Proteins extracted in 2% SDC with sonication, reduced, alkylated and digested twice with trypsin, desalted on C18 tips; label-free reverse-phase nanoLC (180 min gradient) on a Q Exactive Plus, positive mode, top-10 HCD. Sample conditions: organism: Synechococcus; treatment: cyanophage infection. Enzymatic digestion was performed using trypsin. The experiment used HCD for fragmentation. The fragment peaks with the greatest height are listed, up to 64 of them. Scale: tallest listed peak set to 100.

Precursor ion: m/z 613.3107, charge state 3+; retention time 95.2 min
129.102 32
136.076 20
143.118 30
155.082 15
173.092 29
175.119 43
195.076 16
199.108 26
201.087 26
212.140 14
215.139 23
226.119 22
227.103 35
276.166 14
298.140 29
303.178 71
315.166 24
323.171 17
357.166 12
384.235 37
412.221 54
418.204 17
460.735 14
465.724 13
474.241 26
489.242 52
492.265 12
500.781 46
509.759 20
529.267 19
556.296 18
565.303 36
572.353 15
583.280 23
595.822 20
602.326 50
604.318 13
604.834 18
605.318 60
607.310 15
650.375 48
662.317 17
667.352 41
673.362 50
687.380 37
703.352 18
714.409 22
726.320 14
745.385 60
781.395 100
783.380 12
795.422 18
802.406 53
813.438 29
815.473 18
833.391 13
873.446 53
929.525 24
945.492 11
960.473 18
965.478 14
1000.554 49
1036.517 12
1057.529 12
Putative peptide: RLNPGENPSAEALADQR, probability 99%
Modifications: none; Calculated mass: 1836.9078 Da; Error: +1.3 ppm; Backbone bonds with an ion: 12 of 16; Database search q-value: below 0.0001; Neutral mass: 1836.910 Da; Residues the ladder does not order: R1-N3, P4-E6
Fragment ions:
175.119 y1
303.178 y2
418.204 y3
489.242 y4
602.326 y5
673.362 y6
802.406 y7
873.446 y8
960.473 y9
1057.529 y10
529.267 y10++
384.235 b3
667.352 b6
781.395 b7
965.478 b9
1036.517 b10
583.280 b11++
474.241 b9-H2O++
509.759 b10-H2O++
607.310 precursor-H2O+++